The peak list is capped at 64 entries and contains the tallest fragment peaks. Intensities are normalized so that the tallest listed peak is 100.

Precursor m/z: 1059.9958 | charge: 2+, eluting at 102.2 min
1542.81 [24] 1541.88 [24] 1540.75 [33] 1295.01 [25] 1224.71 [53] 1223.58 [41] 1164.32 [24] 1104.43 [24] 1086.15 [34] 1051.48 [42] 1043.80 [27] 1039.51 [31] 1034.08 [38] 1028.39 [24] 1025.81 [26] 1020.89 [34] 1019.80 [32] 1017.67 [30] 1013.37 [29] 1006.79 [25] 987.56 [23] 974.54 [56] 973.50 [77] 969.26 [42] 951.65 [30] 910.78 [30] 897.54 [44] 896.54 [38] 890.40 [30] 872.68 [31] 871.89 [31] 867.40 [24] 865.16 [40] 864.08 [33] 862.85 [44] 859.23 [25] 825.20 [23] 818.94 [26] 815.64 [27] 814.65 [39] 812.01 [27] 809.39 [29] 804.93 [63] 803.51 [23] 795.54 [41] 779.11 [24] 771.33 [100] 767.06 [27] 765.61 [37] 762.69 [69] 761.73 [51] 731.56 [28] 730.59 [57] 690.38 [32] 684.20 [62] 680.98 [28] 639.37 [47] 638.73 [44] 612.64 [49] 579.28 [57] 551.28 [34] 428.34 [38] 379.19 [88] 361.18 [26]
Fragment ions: y4 at 428.34 | y9 at 973.50 | y11 +YS at 1223.58 | y11^2 at 612.64 | y14 +PGY at 1540.75 | y15^2 +S at 814.65 | b3 +FAC[+57.0215] at 379.19 | b5 +LS at 579.28 | b8 +PGY at 896.54 | b3-H2O at 361.18 | a5 at 551.28 | y9+i at 974.54 | y14+i at 1541.88
Best candidate: FAC[+57.0215]LSPGYYSPDYGLPSPK, probability 0.90
Mods: carbamidomethylation on C3
Chemical formula: C99H139N21O29S
Theoretical neutral mass: 2117.9768 Da
Matched intensity: 25%
Bond coverage: 6 of 18
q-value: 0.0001
Protein match: Ankyrin repeat domain-containing protein 11 (ANKRD11, Q6UB99)
Protein's organism: Homo sapiens
Residues the ladder does not order: F1-C3, P6-Y8, Y9-S10, P11-L15, P16-K19

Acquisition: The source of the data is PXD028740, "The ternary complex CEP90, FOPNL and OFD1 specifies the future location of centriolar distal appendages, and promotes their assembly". This sample is of Homo sapiens origin. Sample details: strain: HEK293 Flp-In T-REx; material: centrosome-nucleus complexes; extract: streptavidin pull-down (BioID). The protease here was trypsin. The spectra come from Orbitrap Fusion, and fragmentation was by CID. Fragment tolerance: 0.5 m/z.